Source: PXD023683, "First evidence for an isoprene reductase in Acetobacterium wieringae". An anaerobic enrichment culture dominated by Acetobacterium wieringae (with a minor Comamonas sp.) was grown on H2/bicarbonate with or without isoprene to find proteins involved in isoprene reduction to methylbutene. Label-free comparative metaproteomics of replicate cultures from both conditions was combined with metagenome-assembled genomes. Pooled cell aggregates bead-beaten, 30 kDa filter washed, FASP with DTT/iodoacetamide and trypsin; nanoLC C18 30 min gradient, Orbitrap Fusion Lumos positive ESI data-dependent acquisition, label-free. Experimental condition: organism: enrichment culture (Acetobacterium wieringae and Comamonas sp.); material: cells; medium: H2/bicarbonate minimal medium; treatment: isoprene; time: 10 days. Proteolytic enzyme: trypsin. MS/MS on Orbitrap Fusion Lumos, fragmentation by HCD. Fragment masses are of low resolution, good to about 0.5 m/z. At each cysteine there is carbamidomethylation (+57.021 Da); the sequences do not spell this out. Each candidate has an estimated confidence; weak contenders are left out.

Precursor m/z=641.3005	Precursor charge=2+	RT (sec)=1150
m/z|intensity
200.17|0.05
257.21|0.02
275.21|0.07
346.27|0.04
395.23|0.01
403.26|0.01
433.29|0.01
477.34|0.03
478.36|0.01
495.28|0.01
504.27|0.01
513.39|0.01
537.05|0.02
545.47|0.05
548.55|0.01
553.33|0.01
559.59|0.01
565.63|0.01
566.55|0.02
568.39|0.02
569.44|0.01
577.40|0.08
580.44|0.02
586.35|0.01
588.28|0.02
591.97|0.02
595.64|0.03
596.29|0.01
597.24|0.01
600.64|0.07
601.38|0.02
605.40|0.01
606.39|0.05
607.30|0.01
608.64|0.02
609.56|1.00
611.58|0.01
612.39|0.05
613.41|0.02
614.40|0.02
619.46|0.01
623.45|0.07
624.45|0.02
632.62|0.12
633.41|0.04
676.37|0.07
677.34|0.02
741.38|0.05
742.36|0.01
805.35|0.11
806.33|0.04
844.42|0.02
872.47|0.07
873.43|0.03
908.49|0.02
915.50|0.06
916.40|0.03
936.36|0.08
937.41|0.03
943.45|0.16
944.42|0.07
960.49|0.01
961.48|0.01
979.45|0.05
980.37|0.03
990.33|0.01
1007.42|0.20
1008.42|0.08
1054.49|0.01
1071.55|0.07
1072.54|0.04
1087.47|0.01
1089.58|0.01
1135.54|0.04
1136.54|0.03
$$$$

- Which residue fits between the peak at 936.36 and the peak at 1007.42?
  The match is alanine (A): gap 71.06, residue mass 71.04.

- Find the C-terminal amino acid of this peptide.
  K (lysine).

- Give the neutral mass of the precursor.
  1280.586 Da, obtained as 2 × (m/z − 1.00728).

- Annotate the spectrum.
  y2 at 275.21 | y3 at 346.27 | y4 at 477.34 | y5 at 606.39 | b6 at 676.37 | b7 at 805.35 | b8 at 936.36 | b9 at 1007.42 | b10 at 1135.54 | a9 at 979.45 | parent-H2O 2+ at 632.62 | y5 iso1 at 607.30 | b6 iso1 at 677.34 | b7 iso1 at 806.33 | b8 iso1 at 937.41 | b9 iso1 at 1008.42 | b10 iso1 at 1136.54

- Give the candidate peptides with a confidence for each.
  RM[Oxidation]EAGDEMAKK
Conf.: 99%